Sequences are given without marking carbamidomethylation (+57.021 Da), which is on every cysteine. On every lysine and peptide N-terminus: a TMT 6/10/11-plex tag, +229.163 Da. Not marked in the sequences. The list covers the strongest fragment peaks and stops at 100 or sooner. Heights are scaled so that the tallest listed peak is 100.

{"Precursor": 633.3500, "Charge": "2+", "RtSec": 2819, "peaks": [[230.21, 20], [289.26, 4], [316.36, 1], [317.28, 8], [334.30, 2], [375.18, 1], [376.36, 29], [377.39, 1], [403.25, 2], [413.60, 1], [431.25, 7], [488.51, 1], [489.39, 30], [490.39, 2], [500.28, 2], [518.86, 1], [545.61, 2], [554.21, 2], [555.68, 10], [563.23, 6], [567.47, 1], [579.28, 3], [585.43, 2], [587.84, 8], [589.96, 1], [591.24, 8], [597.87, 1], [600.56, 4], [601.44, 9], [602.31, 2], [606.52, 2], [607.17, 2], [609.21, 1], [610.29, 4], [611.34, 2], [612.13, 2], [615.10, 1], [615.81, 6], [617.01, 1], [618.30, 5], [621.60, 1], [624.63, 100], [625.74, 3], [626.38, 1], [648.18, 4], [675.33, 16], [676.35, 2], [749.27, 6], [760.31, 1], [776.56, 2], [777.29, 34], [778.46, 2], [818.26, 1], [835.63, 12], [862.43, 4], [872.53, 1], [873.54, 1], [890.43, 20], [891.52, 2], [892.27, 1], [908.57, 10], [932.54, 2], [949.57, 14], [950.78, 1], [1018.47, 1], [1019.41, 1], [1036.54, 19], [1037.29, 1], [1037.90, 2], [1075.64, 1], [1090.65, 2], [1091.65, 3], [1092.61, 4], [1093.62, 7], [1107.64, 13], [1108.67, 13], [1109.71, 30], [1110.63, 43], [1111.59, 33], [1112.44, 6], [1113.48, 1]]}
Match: SNCGEIK [0.99]
Elemental formula: C47[13C]8H94N12[15N]2O17S
Explained intensity: 54%
From protein: Nucleolin S homeolog (PAPYR_8034, A0ABQ8UBH7)
Neutral mass: 1264.685 Da
Specificity: one end was not made by the enzyme
Explained peaks: 289.26 (a1); 317.28 (b1); 376.36 (y1); 377.39 (y1 M+1); 403.25 (a2); 431.25 (b2); 489.39 (y2); 490.39 (y2 M+1); 563.23 (a3); 591.24 (b3); 601.44 (y3-NH3); 602.31 (y3-NH3 M+1); 618.30 (y3); 624.63 (precursor-H2O++); 648.18 (b4); 675.33 (y4); 676.35 (y4 M+1); 749.27 (a5); 777.29 (b5); 778.46 (b5 M+1); 835.63 (y5); 862.43 (a6); 890.43 (b6); 891.52 (b6 M+1); 932.54 (y6-NH3); 949.57 (y6)

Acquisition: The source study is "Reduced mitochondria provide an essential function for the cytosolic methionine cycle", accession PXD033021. The sample material stems from Paratrimastix pyriformis. Experimental condition: material: cells; tmt channels: differential centrifugation subcellular fractions (LOPIT). Proteins were proteolysed with trypsin. Instrument = Orbitrap Fusion; fragmentation = CID. Fragments were measured at unit resolution, so match them within 0.5 m/z.